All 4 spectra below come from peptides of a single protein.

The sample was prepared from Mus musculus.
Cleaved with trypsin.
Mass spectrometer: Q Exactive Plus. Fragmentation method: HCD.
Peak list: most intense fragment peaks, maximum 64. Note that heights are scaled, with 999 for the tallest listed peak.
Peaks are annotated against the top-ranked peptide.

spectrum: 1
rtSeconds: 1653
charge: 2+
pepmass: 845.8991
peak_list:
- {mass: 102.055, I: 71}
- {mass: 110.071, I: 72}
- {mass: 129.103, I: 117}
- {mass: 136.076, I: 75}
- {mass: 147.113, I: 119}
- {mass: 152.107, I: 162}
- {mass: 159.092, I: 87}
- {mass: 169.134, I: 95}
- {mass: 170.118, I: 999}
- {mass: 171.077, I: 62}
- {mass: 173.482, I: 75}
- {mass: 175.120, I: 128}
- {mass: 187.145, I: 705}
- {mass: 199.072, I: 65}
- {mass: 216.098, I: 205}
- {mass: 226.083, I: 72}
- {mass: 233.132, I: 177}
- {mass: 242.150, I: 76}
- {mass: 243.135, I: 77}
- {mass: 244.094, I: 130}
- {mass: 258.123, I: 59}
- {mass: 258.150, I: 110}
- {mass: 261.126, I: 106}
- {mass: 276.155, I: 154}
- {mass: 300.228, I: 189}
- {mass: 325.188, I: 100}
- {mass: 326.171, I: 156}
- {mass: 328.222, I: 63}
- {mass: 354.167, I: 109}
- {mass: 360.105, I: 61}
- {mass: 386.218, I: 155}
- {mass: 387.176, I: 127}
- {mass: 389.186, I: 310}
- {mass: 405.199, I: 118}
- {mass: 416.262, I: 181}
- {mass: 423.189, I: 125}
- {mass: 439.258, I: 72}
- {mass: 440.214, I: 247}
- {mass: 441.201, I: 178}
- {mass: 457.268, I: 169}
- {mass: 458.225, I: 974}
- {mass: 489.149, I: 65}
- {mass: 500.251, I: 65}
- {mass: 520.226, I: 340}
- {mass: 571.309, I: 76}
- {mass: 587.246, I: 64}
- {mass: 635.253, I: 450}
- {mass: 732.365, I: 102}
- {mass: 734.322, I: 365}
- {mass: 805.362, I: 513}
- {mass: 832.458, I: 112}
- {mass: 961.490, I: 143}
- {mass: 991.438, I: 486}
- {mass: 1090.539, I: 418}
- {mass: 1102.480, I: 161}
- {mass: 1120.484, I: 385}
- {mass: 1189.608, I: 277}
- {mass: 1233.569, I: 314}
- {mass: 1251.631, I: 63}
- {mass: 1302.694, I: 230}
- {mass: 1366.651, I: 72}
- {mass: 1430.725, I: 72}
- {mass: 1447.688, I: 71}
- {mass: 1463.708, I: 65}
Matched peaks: 147.113 -> y1 +K, 276.155 -> y2 +E, 405.199 -> y3 +E, 520.226 -> y4 +D, 635.253 -> y5 +D, 734.322 -> y6 +V, 805.362 -> y7 +A, 991.438 -> y8 +W, 1120.484 -> y9 +E, 1233.569 -> y10 +L, 1447.688 -> y11 +K(+86.04), 244.094 -> b2 +NE, 458.225 -> b3 +K(+86.04), 571.309 -> b4 +L, 129.103 -> y1-H2O, 1102.480 -> y9-H2O, 226.083 -> b2-H2O, 440.214 -> b3-H2O, 441.201 -> b3-NH3, 216.098 -> a2, 243.135 -> int. LE, 258.123 -> int. WA, 300.228 -> int. K(+86.04)L-CO, 328.222 -> int. K(+86.04)L, 360.105 -> int. DDE, 439.258 -> int. EK(+86.04)L-H2O, 457.268 -> int. EK(+86.04)L, 489.149 -> int. DDEE, 500.251 -> int. LEWA, 102.055 -> immonium E, 159.092 -> immonium W
Candidates:
1. NEK(+86.04)LEWAVDDEEK, strong, 90%

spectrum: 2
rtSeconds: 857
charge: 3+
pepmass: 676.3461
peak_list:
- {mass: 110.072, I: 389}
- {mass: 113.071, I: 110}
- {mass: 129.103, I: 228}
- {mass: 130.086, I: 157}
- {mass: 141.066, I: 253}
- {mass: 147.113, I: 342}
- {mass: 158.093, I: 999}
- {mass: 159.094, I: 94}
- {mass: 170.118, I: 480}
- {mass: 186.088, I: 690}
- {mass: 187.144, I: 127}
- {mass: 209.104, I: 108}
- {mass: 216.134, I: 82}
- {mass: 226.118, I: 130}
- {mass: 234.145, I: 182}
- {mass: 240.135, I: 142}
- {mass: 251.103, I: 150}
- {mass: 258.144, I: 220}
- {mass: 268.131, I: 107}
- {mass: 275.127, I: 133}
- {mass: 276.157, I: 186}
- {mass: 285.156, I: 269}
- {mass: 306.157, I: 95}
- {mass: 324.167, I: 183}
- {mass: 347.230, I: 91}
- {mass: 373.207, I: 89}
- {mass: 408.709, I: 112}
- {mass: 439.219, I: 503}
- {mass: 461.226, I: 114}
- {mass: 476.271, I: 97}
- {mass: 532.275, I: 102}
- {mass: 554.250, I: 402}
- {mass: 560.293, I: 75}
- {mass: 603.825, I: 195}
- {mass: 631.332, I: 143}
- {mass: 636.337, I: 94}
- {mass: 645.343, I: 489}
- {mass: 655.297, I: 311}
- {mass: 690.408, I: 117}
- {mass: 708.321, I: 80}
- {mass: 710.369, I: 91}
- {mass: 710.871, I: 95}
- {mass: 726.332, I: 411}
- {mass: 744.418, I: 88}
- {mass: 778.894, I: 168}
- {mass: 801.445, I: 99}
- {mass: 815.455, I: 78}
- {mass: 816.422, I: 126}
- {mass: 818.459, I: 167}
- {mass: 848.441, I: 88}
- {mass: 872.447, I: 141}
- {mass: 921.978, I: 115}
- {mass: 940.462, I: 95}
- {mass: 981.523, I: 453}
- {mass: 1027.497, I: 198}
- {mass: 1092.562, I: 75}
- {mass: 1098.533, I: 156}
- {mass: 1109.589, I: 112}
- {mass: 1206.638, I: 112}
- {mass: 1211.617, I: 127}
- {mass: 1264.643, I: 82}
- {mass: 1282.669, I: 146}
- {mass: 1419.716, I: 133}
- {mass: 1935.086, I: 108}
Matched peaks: 147.113 -> y1 +K, 276.157 -> y2 +E, 439.219 -> y3 +Y, 554.250 -> y4 +D, 655.297 -> y5 +T, 726.332 -> y6 +A, 940.462 -> y7 +K(+86.04), 1027.497 -> y8 +S, 1098.533 -> y9 +A, 1211.617 -> y10 +L, 1282.669 -> y11 +A, 1419.716 -> y12 +H, 710.369 -> y12^2+, 778.894 -> y13^2+ +H, 186.088 -> b2 +NA, 285.156 -> b3 +V, 816.422 -> b8, 408.709 -> b8^2+, 129.103 -> y1-H2O, 130.086 -> y1-NH3, 258.144 -> y2-H2O, 708.321 -> y6-H2O, 1264.643 -> y11-H2O, 268.131 -> b3-NH3, 158.093 -> a2, 209.104 -> int. HA, 275.127 -> int. HH, 306.157 -> int. SVH-H2O, 324.167 -> int. SVH, 373.207 -> int. ASK(+86.04), 461.226 -> int. SVHH, 110.072 -> immonium H, 159.094 -> a2 iso1, 710.871 -> y12^2+ iso1
Candidates:
1. NAVSVHHALASK(+86.04)ATDYEK, strong, 90%

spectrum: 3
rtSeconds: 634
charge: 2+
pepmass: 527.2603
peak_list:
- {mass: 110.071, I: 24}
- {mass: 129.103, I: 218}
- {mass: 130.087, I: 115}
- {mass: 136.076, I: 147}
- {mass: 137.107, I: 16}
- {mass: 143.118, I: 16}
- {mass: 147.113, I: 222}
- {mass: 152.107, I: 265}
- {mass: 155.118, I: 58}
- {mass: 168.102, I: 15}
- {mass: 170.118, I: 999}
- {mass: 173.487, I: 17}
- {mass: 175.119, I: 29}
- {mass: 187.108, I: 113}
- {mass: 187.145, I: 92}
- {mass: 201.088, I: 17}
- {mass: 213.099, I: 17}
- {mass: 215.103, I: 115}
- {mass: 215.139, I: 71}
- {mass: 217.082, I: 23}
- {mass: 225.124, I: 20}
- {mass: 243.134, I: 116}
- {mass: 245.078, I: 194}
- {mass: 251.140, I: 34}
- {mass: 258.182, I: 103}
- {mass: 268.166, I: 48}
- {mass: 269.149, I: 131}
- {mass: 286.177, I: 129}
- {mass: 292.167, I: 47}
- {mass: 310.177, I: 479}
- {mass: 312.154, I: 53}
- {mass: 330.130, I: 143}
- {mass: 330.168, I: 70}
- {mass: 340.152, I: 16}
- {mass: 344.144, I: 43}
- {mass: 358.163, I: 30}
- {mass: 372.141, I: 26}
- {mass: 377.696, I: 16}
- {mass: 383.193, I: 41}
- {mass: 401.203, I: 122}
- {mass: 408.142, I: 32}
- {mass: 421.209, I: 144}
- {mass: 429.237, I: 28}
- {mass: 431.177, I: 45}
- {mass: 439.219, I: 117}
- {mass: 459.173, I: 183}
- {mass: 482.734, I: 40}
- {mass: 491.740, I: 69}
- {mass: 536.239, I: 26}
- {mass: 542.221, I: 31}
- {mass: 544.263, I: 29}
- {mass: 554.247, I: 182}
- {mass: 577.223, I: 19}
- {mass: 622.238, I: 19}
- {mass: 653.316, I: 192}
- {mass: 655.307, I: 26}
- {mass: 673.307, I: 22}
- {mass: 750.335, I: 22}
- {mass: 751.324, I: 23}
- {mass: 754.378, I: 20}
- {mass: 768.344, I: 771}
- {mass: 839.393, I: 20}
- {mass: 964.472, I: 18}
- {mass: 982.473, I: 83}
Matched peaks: 147.113 -> y1 +K, 310.177 -> y2 +Y, 439.219 -> y3 +E, 554.247 -> y4 +D, 653.316 -> y5 +V, 768.344 -> y6 +D, 982.473 -> y7 +K(+86.04), 491.740 -> y7^2+, 286.177 -> b2 +AK(+86.04), 401.203 -> b3 +D, 129.103 -> y1-H2O, 130.087 -> y1-NH3, 292.167 -> y2-H2O, 421.209 -> y3-H2O, 536.239 -> y4-H2O, 750.335 -> y6-H2O, 751.324 -> y6-NH3, 964.472 -> y7-H2O, 482.734 -> y7-H2O^2+, 268.166 -> b2-H2O, 269.149 -> b2-NH3, 383.193 -> b3-H2O, 258.182 -> a2, 187.108 -> int. DV-CO, 215.103 -> int. DV, 217.082 -> int. DE-CO, 245.078 -> int. DE, 330.130 -> int. DVD, 330.168 -> int. K(+86.04)D, 344.144 -> int. VDE, 408.142 -> int. DEY, 429.237 -> int. K(+86.04)DV, 459.173 -> int. DVDE, 544.263 -> int. K(+86.04)DVD, 136.076 -> immonium Y
Candidates:
1. AK(+86.04)DVDEYK, strong, 90%

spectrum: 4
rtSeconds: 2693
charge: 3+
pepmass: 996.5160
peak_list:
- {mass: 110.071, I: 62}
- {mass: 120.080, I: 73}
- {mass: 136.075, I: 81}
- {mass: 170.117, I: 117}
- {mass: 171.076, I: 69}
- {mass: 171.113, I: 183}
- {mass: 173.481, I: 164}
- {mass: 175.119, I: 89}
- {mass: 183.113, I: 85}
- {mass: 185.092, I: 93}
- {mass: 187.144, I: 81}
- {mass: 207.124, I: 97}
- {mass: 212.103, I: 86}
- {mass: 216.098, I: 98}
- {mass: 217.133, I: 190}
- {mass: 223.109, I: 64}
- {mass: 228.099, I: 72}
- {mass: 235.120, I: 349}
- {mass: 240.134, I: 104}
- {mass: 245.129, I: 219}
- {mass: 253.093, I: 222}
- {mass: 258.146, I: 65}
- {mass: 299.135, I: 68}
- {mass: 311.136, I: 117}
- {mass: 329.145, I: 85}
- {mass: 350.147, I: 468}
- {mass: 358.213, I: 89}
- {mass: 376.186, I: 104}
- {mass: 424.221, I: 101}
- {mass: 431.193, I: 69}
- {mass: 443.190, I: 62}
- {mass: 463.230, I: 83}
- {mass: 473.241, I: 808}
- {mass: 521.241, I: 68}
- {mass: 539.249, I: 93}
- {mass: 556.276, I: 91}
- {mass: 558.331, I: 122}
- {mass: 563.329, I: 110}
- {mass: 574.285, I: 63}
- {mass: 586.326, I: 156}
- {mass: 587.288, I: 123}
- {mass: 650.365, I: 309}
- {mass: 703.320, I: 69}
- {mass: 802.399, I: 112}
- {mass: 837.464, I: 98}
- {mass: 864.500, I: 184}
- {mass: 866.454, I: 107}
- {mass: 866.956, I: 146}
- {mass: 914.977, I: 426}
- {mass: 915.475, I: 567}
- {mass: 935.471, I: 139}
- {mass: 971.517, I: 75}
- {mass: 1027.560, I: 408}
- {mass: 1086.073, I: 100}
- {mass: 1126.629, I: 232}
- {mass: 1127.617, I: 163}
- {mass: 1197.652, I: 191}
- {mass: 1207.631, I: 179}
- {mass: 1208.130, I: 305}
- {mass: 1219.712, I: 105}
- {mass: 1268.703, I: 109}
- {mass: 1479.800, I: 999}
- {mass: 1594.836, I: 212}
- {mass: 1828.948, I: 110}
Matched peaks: 175.119 -> y1 +R, 563.329 -> y5, 650.365 -> y6 +S, 864.500 -> y7 +K(+86.04), 1027.560 -> y8 +Y, 1126.629 -> y9 +V, 1268.703 -> y11 +AA, 1479.800 -> y13 +PN, 1594.836 -> y14 +D, 866.454 -> y15^2+ +H, 1828.948 -> y16 +P, 914.977 -> y16^2+, 971.517 -> y17^2+ +I, 1207.631 -> y21^2+, 171.113 -> b2 +IG, 258.146 -> b3 +S, 574.285 -> b6 +TTN, 240.134 -> b3-H2O, 556.276 -> b6-H2O, 207.124 -> int. PH-CO, 212.103 -> int. NP, 216.098 -> int. TN, 217.133 -> int. PF-CO, 235.120 -> int. PH, 245.129 -> int. PF, 253.093 -> int. HD, 350.147 -> int. PHD, 358.213 -> int. PFL, 376.186 -> int. FLD, 463.230 -> int. DIPH, 473.241 -> int. PFLD, 586.326 -> int. PFLDI, 110.071 -> immonium H, 120.080 -> immonium F, 136.075 -> immonium Y, 866.956 -> y15^2+ iso1, 915.475 -> y16^2+ iso1, 1208.130 -> y21^2+ iso1
Candidates:
1. IGSTTNPFLDIPHDPNAAVYK(+86.04)SGFLAR, strong, 90%

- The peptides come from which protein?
  PH and SEC7 domain-containing protein 3 (Psd3, Q2PFD7).

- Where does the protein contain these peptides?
  NEKLEWAVDDEEK (722-734), IGSTTNPFLDIPHDPNAAVYKSGFLAR (757-783), NAVSVHHALASKATDYEK (833-850), AKDVDEYK (950-957).

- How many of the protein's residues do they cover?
  The covered part amounts to 66 of 1037 residues (6%).